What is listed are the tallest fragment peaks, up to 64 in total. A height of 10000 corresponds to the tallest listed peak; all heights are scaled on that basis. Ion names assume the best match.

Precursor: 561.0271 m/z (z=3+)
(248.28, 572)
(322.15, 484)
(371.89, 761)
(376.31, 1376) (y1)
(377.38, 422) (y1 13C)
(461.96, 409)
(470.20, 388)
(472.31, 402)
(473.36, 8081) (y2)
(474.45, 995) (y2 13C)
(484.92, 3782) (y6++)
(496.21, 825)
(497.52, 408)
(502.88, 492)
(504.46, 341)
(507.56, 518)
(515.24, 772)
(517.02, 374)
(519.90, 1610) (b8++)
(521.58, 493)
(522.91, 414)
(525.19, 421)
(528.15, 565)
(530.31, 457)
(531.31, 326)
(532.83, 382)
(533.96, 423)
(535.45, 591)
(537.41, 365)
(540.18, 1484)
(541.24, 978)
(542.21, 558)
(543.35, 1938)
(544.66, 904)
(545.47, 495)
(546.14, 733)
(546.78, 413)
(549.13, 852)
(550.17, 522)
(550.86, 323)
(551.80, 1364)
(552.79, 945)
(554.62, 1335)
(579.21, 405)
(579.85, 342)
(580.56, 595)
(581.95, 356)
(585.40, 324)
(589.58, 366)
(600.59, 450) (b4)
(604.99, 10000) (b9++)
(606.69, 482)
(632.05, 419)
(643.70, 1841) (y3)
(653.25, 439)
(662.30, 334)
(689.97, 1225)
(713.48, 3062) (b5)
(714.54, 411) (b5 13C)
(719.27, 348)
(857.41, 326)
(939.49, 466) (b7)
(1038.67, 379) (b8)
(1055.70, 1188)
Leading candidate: [TMT6plex]-LASVLPEVK[Acetyl]PK[TMT6plex]
ID confidence: high, 98%
Next best: none in contention
PTMs: a TMT 6/10/11-plex tag on the N-terminus, acetylation on K9 and a TMT 6/10/11-plex tag on K11 | Formula: C73[13C]8H139N15[15N]2O20 | Precursor error: +0.2 ppm | Matched intensity: 51% | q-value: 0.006 | Order not fixed by the main ion series: L1-V4, P6-E7

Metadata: Material from Homo sapiens was analysed. Sample conditions: material: cells; health: high grade serous ovarian cancer; extract: acetyl-lysine peptide enrichment (acetylome); multiplexed conditions: cell line pairs (platinum-sensitive and resistant), carboplatin 8 h, 24 h or vehicle, plus bridge channel. Cleavage enzyme: trypsin. Recorded with CID fragmentation (instrument: Orbitrap Fusion). Expect fragment mass errors of up to 0.5 m/z.